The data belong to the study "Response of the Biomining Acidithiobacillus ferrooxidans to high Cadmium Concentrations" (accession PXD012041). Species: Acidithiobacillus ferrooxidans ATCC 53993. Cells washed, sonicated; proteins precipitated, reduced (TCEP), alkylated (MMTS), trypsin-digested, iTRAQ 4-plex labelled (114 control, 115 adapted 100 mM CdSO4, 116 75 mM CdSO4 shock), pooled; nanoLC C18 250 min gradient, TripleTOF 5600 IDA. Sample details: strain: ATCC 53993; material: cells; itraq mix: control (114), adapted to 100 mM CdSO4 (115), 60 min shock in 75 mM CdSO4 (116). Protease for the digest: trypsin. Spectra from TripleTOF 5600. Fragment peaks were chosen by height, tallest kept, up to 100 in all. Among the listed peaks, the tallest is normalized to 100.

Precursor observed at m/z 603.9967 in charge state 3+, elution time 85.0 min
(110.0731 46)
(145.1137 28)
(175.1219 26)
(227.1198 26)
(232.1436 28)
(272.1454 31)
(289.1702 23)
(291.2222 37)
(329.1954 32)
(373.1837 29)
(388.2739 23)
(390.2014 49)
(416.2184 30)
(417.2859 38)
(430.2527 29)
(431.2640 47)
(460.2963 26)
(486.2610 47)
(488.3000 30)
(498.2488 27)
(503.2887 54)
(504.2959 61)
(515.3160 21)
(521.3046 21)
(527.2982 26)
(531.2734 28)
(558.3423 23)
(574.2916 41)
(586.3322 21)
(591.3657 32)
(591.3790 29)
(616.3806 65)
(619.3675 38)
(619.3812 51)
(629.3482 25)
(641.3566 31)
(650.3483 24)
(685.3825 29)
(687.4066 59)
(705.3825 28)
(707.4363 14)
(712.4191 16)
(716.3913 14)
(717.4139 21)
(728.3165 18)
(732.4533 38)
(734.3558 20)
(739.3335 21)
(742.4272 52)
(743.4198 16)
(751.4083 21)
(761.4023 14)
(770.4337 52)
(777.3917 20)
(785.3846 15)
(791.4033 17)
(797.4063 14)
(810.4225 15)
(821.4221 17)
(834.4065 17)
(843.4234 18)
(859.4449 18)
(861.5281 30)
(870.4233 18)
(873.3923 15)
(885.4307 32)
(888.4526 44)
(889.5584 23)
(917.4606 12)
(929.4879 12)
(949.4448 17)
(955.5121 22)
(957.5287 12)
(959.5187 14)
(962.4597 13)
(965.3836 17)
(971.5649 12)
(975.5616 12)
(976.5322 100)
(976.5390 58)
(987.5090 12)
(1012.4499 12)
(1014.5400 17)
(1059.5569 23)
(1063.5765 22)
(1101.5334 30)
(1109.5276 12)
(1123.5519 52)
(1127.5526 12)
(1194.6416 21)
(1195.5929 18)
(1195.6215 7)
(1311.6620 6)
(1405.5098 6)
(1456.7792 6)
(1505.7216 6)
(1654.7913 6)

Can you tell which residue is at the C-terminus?
Arginine, R.

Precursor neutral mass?
Neutral mass = 3 × (m/z − 1.00728) = 1808.968 Da.

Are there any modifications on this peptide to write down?
Modified: yes (an iTRAQ 4-plex tag on the N-terminus, an iTRAQ 4-plex tag on K1 and oxidation on M7).

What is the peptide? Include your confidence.
[iTRAQ4plex]-K[iTRAQ4plex]AMLEDM[Oxidation]AILTGGR
Estimated confidence: 0.99

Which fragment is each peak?
y(1) 175.1219
y(2) 232.1436
y(4)-NH3 373.1837
b(5)++ 431.2640
y(5)-NH3 486.2610
y(5) 503.2887
a(3) 591.3790
y(6) 616.3806
b(3) 619.3812
y(7) 687.4066
b(11)++ 761.4023
b(6)-NH3 959.5187
b(6) 976.5390
b(7) 1123.5519

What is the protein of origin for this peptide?
Chaperonin GroEL (groEL, B5EN19), residues 286 to 299.

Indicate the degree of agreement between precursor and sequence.
Computed m/z 603.9983, giving -2.7 ppm error.